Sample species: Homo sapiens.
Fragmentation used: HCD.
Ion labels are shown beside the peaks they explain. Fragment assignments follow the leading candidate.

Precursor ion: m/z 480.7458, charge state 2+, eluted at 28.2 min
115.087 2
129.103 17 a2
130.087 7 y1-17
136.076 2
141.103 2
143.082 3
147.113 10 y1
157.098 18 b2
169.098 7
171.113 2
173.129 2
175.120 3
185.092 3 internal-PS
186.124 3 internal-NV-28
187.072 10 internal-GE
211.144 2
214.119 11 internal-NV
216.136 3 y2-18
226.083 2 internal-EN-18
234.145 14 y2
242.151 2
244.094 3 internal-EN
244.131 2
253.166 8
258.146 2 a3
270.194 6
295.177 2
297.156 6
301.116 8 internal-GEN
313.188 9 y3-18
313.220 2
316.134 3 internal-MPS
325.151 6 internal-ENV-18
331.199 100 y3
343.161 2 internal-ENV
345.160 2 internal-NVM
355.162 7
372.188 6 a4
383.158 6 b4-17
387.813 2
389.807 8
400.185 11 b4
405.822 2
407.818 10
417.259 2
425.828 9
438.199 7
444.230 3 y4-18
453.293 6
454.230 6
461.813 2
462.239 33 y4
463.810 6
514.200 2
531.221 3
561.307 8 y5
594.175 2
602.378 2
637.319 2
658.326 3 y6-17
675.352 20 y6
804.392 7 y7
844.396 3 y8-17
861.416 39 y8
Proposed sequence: VGENVMPSK (0.99)
PTMs: none
Chemical formula: C40H69N11O14S
Precursor mass error: +2.5 ppm
Explained intensity: 74%
Bond coverage: 8 of 8
Residues the ladder does not order: none